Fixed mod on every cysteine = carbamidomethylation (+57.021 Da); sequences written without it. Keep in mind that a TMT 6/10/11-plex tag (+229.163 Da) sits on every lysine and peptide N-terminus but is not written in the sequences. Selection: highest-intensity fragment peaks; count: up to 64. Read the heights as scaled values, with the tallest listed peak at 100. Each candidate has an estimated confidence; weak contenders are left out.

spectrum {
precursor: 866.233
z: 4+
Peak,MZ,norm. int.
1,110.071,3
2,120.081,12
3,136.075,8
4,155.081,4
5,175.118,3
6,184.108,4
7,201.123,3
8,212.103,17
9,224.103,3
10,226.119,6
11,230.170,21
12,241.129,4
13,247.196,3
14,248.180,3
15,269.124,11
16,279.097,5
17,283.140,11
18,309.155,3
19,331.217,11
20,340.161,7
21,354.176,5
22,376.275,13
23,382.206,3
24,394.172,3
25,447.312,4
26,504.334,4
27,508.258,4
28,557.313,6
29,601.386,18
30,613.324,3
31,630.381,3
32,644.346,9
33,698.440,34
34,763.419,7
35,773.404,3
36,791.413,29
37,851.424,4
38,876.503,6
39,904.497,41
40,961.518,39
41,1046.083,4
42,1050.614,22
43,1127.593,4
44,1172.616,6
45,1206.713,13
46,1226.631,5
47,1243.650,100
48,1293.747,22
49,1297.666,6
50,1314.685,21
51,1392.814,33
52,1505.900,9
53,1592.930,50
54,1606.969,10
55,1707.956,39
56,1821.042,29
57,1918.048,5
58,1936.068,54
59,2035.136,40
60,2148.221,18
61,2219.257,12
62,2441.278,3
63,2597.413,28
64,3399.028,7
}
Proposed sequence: TPESFLGPNAALVDLDSLVSRPGPTPPGAK
Assignment confidence: very strong
Mods: only the fixed ones; Monoisotopic mass: 3460.8972 Da; Intensity explained: 88%; Cleavages seen: 24 of 29; Protein: Epsin-1 (EPN1, Q9Y6I3); Species: Homo sapiens
Peak assignments:
mz,ion
376.28,y(1)
447.31,y(2)
504.33,y(3)
601.39,y(4)
698.44,y(5)
1050.61,y(9)
1206.71,y(10)
1293.75,y(11)
1392.81,y(12)
1505.90,y(13)
1592.93,y(14)
1707.96,y(15)
1821.04,y(16)
1936.07,y(17)
2035.14,y(18)
2148.22,y(19)
2219.26,y(20)
331.22,b(1)
557.31,b(3)
644.35,b(4)
791.41,b(5)
904.50,b(6)
961.52,b(7)
1172.62,b(9)
1243.65,b(10)
1314.69,b(11)
1918.05,y(17)-H2O
773.40,b(5)-H2O
1226.63,b(10)-NH3
1297.67,b(11)-NH3
763.42,a(5)
876.50,a(6)
155.08,internal GP
184.11,internal PN-CO
201.12,internal SL
212.10,internal PN
226.12,internal PGA
269.12,internal GPN
283.14,internal PNA
340.16,internal GPNA
354.18,internal PNAA
382.21,internal LGPN
120.08,Imm-F
230.17,whole tag

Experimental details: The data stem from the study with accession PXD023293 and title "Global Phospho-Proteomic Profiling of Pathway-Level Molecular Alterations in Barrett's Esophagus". The sample was sourced from Homo sapiens. Experimental condition: material: esophageal biopsy; multiplexed: Barrett's esophagus, paired adjacent normal and non-Barrett's control biopsies. The protease used was trypsin. Acquisition was done on Q Exactive HF-X. Note that fragments of known charge are reported as if singly charged.